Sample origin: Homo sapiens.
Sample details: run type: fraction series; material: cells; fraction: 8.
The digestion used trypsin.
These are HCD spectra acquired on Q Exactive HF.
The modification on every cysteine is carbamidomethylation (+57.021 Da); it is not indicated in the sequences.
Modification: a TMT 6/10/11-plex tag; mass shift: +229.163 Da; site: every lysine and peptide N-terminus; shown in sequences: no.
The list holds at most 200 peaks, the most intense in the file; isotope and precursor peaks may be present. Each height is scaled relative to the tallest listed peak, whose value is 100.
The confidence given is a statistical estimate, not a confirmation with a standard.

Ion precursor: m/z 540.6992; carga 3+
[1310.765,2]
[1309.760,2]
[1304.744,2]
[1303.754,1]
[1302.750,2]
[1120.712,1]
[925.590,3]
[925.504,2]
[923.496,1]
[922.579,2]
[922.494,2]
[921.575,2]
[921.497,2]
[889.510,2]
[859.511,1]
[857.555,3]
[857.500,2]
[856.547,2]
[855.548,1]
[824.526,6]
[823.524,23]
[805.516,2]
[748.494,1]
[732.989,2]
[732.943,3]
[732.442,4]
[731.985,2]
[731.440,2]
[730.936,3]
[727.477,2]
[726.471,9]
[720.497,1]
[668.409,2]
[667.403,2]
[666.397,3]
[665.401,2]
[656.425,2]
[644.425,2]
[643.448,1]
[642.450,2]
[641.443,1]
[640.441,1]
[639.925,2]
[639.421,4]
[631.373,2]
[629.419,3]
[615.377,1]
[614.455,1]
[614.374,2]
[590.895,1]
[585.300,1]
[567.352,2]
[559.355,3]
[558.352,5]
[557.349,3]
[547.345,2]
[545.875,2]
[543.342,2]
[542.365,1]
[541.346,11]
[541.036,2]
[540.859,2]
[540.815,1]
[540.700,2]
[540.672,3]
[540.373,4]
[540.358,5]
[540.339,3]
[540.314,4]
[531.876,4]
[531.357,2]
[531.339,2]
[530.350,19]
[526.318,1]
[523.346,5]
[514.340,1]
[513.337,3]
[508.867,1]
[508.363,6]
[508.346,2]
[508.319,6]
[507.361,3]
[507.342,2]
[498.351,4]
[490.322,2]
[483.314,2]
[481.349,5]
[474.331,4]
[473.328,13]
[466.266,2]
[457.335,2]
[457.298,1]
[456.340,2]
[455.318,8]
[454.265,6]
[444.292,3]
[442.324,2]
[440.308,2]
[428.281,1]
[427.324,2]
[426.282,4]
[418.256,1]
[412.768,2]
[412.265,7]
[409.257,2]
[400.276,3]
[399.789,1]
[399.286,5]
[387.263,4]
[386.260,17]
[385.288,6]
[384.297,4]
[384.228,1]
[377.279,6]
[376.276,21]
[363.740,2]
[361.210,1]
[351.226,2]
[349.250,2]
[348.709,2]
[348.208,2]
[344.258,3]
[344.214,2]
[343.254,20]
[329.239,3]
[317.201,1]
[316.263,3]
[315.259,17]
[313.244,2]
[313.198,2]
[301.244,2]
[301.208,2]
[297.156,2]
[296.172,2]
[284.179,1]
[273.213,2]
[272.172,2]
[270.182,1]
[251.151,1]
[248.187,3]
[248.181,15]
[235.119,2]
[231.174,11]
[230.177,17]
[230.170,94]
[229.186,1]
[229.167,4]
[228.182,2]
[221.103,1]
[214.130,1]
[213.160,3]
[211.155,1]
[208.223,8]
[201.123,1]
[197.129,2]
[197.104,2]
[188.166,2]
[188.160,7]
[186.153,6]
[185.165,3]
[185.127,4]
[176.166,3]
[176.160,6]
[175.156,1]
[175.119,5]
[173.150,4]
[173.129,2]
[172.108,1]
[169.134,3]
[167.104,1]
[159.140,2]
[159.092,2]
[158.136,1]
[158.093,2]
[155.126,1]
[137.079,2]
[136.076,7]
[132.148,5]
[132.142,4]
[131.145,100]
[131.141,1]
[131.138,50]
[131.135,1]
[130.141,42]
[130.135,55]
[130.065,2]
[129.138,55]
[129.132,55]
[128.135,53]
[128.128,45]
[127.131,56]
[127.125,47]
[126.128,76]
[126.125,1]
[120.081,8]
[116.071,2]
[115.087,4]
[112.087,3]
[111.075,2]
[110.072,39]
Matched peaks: 126.125 reporter ion, 126.128 reporter ion, 127.125 reporter ion, 127.131 reporter ion, 128.128 reporter ion, 128.135 reporter ion, 129.132 reporter ion, 129.138 reporter ion, 130.135 reporter ion, 130.141 reporter ion, 131.135 reporter ion, 131.138 reporter ion, 131.141 reporter ion, 131.145 reporter ion, 132.142 reporter ion 13C, 132.148 reporter ion 13C, 230.170 whole tag, 231.174 whole tag 13C, 315.259 a1, 316.263 a1 13C, 343.254 b1, 344.258 b1 13C, 363.740 y5^2+, 376.276 y1, 377.279 y1 13C, 399.286 b3^2+, 399.789 b3^2+ 13C, 412.265 y6^2+, 412.768 y6^2+ 13C, 440.308 b2, 455.318 y2-18, 473.328 y2, 474.331 y2 13C, 530.350 y3, 531.357 y3 13C, 540.700 precursor^3+, 541.036 precursor^3+ 13C, 545.875 b6^2+, 590.895 y7^2+, 629.419 y4, 639.421 y8^2+, 639.925 y8^2+ 13C, 726.471 y5, 727.477 y5 13C, 748.494 int(PKPPV), 805.516 int(PKPPVG), 823.524 y6, 824.526 y6 13C
Proposed peptides:
1. LPKPPVGPK (near certain, 99%)
PTMs: only the fixed ones
Chemical formula: C69[13C]12H137N14[15N]3O16
Monoisotopic mass: 1619.0743 Da
Explained intensity: 67%
Protein: Signal-transducing adaptor protein 2 (STAP2, Q9UGK3)
Protein's organism: Homo sapiens